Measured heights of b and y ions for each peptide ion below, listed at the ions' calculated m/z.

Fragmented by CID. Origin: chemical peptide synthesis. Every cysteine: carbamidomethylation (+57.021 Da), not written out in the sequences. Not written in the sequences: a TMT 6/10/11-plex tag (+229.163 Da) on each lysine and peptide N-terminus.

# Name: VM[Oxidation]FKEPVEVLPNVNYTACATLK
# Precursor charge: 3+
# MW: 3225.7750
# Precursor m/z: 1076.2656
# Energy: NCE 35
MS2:
376.2757 <11> [y1];
476.2740 <3> [b2];
489.3598 <4> [y2];
555.3251 <7> [b5(2+)];
590.4075 <10> [y3];
603.8515 <3> [b6(2+)];
653.3857 <11> [b7(2+)];
661.4446 <7> [y4];
717.9070 <30> [b8(2+)];
742.3925 <3> [y11(2+)];
767.4412 <55> [b9(2+)];
790.9188 <19> [y12(2+)];
821.4752 <18> [y5];
823.9832 <100> [b10(2+)];
847.4609 <7> [y13(2+)];
872.5096 <7> [b11(2+)];
892.5123 <11> [y6];
896.9951 <7> [y14(2+)];
929.5311 <10> [b12(2+)];
961.5164 <4> [y15(2+)];
979.0653 <21> [b13(2+)];
993.5601 <21> [y7];
1011.0506 <5> [y16(2+)];
1036.0868 <15> [b14(2+)];
1059.5769 <5> [y17(2+)];
1109.6429 <5> [b5];
1117.6184 <10> [b15(2+)];
1156.6234 <10> [y8];
1168.1422 <5> [b16(2+)];
1203.6608 <10> [b17(2+)];
1206.6957 <3> [b6];
1270.6663 <15> [y9];
1283.6761 <5> [b18(2+)];
1302.7272 <3> [y19(2+)];
1305.7642 <4> [b7];
1319.1947 <7> [b19(2+)];
1369.7347 <7> [y10];
1376.2614 <4> [y20(2+)];
1426.2605 <8> [b21(2+)];
1434.8066 <5> [b8];
1449.7791 <4> [y21(2+)];
1483.7776 <4> [y11];
1533.8751 <5> [b9];
1580.8304 <45> [y12];
1646.9592 <19> [b10];
1693.9144 <8> [y13];
1792.9829 <4> [y14];
1922.0255 <4> [y15]

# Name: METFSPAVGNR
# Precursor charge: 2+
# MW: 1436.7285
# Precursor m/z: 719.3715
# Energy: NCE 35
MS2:
346.1833 <10> [y3];
350.6905 <3> [y7(2+)];
361.2107 <40> [b1];
445.2518 <8> [y4];
474.7485 <4> [y9(2+)];
490.2533 <74> [b2];
516.2889 <5> [y5];
539.2698 <3> [y10(2+)];
591.3010 <29> [b3];
613.3416 <45> [y6];
700.3737 <42> [y7];
738.3694 <33> [b4];
825.4014 <65> [b5];
847.4421 <32> [y8];
922.4542 <5> [b6];
948.4897 <100> [y9];
993.4913 <44> [b7];
1077.5323 <54> [y10];
1092.5597 <44> [b8];
1149.5812 <10> [b9];
1263.6241 <37> [b10]

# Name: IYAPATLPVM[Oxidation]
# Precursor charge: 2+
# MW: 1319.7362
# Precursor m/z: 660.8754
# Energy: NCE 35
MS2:
265.1216 <2> [y2];
362.1744 <73> [y3];
475.2585 <4> [y4];
506.3176 <1> [b2];
576.3062 <2> [y5];
577.3547 <5> [b3];
744.3961 <3> [y7];
745.4446 <4> [b5];
815.4332 <1> [y8];
846.4922 <5> [b6];
959.5764 <100> [b7];
1155.6975 <3> [b9]

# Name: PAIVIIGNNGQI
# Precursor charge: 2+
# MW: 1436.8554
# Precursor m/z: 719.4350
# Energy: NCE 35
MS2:
317.1819 <1> [y3];
398.2601 <3> [b2];
431.2249 <2> [y4];
511.3441 <15> [b3];
545.2678 <2> [y5];
602.2892 <33> [y6];
610.4125 <100> [b4];
723.4966 <10> [b5];
828.4574 <14> [y8];
836.5807 <73> [b6];
893.6022 <4> [b7];
927.5258 <6> [y9];
1007.6451 <6> [b8];
1040.6099 <1> [y10];
1121.6880 <3> [b9];
1178.7095 <2> [b10]

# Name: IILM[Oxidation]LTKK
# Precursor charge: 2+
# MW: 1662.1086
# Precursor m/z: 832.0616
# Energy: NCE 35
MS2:
343.2543 <73> [b1];
376.2757 <100> [y1];
456.3383 <86> [b2];
474.3363 <4> [y4(2+)];
547.8540 <4> [y5(2+)];
569.4224 <64> [b3];
604.3961 <26> [y6(2+)];
644.4274 <38> [b7(2+)];
660.9381 <36> [y7(2+)];
716.4578 <63> [b4];
733.5336 <53> [y2];
834.5813 <32> [y3];
930.5895 <32> [b6];
947.6653 <62> [y4];
1094.7008 <43> [y5];
1207.7848 <62> [y6];
1287.8474 <48> [b7];
1320.8689 <79> [y7]

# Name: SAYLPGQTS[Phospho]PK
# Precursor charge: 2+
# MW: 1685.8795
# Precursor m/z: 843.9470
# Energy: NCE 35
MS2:
317.2022 <5> [b1];
376.2757 <21> [y1];
388.2393 <4> [b2];
463.7309 <13> [y6(2+)];
473.3285 <100> [y2];
551.3027 <26> [b3];
568.7993 <1> [y8(2+)];
640.3268 <3> [y3];
664.3867 <73> [b4];
685.8495 <2> [y10(2+)];
741.3745 <9> [y4];
761.4395 <6> [b5];
818.4610 <7> [b6];
926.4546 <15> [y6];
946.5195 <8> [b7];
1023.5073 <39> [y7];
1047.5673 <6> [b8];
1136.5914 <5> [y8];
1214.5656 <3> [b9];
1299.6548 <2> [y9];
1311.6184 <4> [b10];
1370.6919 <2> [y10]

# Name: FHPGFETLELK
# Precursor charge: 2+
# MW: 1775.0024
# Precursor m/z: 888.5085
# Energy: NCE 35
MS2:
376.2757 <14> [y1];
377.2386 <22> [b1];
489.3598 <16> [y2];
514.2975 <39> [b2];
611.3503 <1> [b3];
618.4024 <9> [y3];
631.8633 <7> [y9(2+)];
644.3322 <2> [b9(2+)];
668.3718 <2> [b4];
700.3928 <8> [y10(2+)];
700.8742 <4> [b10(2+)];
731.4865 <6> [y4];
815.4402 <6> [b5];
832.5341 <31> [y5];
944.4828 <8> [b6];
961.5767 <7> [y6];
1045.5304 <1> [b7];
1108.6451 <8> [y7];
1158.6145 <4> [b8];
1165.6666 <16> [y8];
1262.7194 <100> [y9];
1287.6571 <13> [b9];
1399.7783 <10> [y10];
1400.7412 <10> [b10]

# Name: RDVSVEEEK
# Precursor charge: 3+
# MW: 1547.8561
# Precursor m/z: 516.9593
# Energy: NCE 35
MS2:
193.6393 <4> [b1(2+)];
251.1528 <30> [b2(2+)];
253.1628 <3> [y2(2+)];
300.6870 <3> [b3(2+)];
317.6841 <3> [y3(2+)];
344.2030 <19> [b4(2+)];
376.2757 <42> [y1];
382.2054 <10> [y4(2+)];
386.2713 <8> [b1];
393.7372 <17> [b5(2+)];
458.2585 <85> [b6(2+)];
475.2556 <11> [y6(2+)];
501.2982 <34> [b2];
505.3183 <80> [y2];
522.7798 <9> [b7(2+)];
524.7898 <2> [y7(2+)];
582.3033 <2> [y8(2+)];
587.3011 <32> [b8(2+)];
600.3667 <4> [b3];
634.3609 <55> [y3];
687.3987 <100> [b4];
763.4035 <26> [y4];
786.4671 <7> [b5];
862.4719 <5> [y5];
915.5097 <6> [b6];
949.5040 <3> [y6];
1044.5522 <2> [b7];
1048.5724 <9> [y7];
1163.5994 <2> [y8];
1173.5948 <2> [b8]

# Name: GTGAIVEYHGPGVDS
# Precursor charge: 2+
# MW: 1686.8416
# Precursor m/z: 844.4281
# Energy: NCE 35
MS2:
287.1917 <1> [b1];
388.2393 <1> [b2];
416.1852 <2> [y8(2+)];
445.2608 <2> [b3];
474.2195 <16> [y5];
516.2979 <9> [b4];
530.2407 <4> [y10(2+)];
531.2409 <19> [y6];
579.3113 <12> [b9(2+)];
586.7828 <3> [y11(2+)];
607.8220 <20> [b10(2+)];
622.3013 <2> [y12(2+)];
629.3820 <17> [b5];
650.8120 <3> [y13(2+)];
656.3484 <19> [b11(2+)];
668.2998 <13> [y7];
684.8591 <27> [b12(2+)];
701.3359 <3> [y14(2+)];
728.4504 <19> [b6];
734.3933 <49> [b13(2+)];
791.9068 <100> [b14(2+)];
831.3632 <9> [y8];
857.4930 <28> [b7];
960.4058 <5> [y9];
1020.5563 <30> [b8];
1059.4741 <6> [y10];
1157.6152 <48> [b9];
1172.5582 <1> [y11];
1214.6367 <27> [b10];
1300.6168 <1> [y13];
1368.7109 <1> [b12]

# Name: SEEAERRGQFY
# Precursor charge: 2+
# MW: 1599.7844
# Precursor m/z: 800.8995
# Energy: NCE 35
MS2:
317.2022 <5> [b1];
329.1496 <4> [y2];
413.7196 <5> [y6(2+)];
446.2448 <22> [b2];
457.2082 <2> [y3];
466.2378 <2> [b6(2+)];
513.7594 <3> [y8(2+)];
514.2296 <10> [y4];
544.2883 <16> [b7(2+)];
572.7991 <3> [b8(2+)];
575.2874 <32> [b3];
578.2807 <14> [y9(2+)];
636.8283 <18> [b9(2+)];
642.8020 <6> [y10(2+)];
646.3245 <18> [b4];
670.3307 <15> [y5];
710.3625 <56> [b10(2+)];
775.3671 <100> [b5];
826.4318 <76> [y6];
931.4683 <8> [b6];
955.4744 <2> [y7];
1026.5116 <21> [y8];
1087.5693 <1> [b7];
1155.5542 <11> [y9];
1284.5967 <1> [y10]

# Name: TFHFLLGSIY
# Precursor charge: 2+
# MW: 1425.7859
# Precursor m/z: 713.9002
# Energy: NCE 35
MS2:
295.1652 <3> [y2];
382.1973 <35> [y3];
438.2525 <44> [b5(2+)];
439.2187 <15> [y4];
478.2863 <3> [b2];
494.7945 <56> [b6(2+)];
523.3052 <76> [b7(2+)];
552.3028 <9> [y5];
566.8213 <76> [b8(2+)];
615.3452 <100> [b3];
623.3633 <26> [b9(2+)];
665.3868 <3> [y6];
762.4136 <12> [b4];
875.4977 <29> [b5];
988.5817 <24> [b6];
1045.6033 <6> [b7];
1132.6353 <6> [b8]